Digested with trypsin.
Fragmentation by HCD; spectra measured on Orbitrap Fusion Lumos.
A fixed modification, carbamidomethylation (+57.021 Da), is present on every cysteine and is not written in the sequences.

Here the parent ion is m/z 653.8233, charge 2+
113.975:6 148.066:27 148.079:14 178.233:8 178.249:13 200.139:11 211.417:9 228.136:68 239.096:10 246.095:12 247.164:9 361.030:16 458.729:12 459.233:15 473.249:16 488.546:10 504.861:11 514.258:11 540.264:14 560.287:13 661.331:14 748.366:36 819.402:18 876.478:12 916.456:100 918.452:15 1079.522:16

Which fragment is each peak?
y9	916.456
b2	228.136
y7	748.366
y8	819.402
y10	1079.522
y4	473.249
y6	661.331
y10²⁺	540.264
y5	560.287
y9²⁺	458.729
a2	200.139

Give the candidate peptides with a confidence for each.
LNYPASTSPSNR
Conf.: high, 99%
Other candidates: -

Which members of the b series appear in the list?
b2.

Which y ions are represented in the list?
y4, y5, y6, y7, y8, y9 and y10.